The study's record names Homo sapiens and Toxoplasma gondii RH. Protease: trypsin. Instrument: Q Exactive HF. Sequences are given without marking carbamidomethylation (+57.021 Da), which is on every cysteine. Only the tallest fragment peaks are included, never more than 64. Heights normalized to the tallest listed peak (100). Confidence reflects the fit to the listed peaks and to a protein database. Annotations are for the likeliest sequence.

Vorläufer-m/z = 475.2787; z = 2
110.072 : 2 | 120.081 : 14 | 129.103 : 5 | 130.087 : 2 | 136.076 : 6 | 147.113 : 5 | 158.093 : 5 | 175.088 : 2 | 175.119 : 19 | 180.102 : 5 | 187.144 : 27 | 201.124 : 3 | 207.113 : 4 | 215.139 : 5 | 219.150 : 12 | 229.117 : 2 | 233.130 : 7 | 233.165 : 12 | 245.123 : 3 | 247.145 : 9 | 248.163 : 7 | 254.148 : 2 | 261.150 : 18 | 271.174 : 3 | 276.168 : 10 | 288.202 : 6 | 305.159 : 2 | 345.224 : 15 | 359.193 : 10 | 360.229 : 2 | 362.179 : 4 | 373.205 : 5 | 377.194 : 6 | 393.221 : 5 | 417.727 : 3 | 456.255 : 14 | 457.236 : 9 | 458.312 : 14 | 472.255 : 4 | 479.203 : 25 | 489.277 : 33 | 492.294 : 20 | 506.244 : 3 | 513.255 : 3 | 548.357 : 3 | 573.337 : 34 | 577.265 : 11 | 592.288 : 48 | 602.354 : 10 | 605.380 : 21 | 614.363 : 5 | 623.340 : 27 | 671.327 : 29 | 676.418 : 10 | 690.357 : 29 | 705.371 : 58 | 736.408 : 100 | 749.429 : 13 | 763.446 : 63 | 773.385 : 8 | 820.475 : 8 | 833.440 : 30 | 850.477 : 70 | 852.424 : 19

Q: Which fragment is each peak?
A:
  120.081 imm(F)
  158.093 y(1)-NH3
  175.119 y(1)
  305.159 y(2)-NH3
  359.193 internal SSAL
  393.221 y(3)
  492.294 y(4)
  605.380 y(5)
  676.418 y(6)
  763.446 y(7)
  833.440 y(8)-NH3
  850.477 y(8)

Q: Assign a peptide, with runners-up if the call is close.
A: VSSALVAFR
Probability correct: 0.99
Alternative assignments: none close

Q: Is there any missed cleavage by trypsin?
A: None present.

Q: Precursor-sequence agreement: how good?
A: The calculated value is m/z 475.2769, and the resulting error is +3.8 ppm.

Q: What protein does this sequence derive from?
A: HECT-type E3 ubiquitin transferase (BN1205_050260, A0A0F7UT05, Toxoplasma gondii), residues 7476 to 7484; number of other genes with the same peptide: 1.